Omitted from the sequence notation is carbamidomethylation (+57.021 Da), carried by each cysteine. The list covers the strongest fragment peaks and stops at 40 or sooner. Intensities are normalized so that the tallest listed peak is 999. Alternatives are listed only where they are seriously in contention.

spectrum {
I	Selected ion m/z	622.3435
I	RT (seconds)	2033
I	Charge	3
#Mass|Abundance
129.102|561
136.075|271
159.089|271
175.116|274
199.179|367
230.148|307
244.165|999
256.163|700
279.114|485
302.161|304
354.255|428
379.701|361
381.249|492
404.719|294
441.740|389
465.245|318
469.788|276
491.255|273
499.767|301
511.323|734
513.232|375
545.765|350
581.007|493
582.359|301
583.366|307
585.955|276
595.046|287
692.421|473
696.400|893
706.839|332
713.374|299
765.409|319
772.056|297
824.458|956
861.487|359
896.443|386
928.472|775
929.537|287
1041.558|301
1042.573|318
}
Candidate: IGPIATPDYIQNAPGLPK 90%
Elemental formula: C86H137N21O25
Explained intensity: 43%
Backbone bonds with an ion: 8 of 17
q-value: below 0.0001
Protein: Acetyl-coenzyme A synthetase, cytoplasmic (ACSS2, Q9NR19)
Location: 639-656
Protein's organism: Homo sapiens
Residues whose order the peaks leave open: I1-I4, A5-D8, P14-L16, P17-K18
Peak annotations: y2 244.165 | y5 511.323 | y5^2 256.163 | y6 582.359 | y7 696.400 | y8 824.458 | b4 381.249 | b8 765.409 | b9 928.472 | b10 1041.558 | y1-H2O 129.102 | imm. Y 136.075

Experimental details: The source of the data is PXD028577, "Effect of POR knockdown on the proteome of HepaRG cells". Sampled organism(s): Homo sapiens. Cells lysed in 8 M urea, reduced with DTT, alkylated with IAA, trypsin digested, desalted on C18. LC-MS/MS on 1290 HPLC with 6550 iFunnel QTOF, peptide mapping column, 60 min gradient, data-dependent acquisition. The sample: strain: HepaRG; material: differentiated HepaRG cells. Protein digestion was performed with trypsin. Tandem mass spectra were obtained on 6550 iFunnel Q-TOF LC/MS.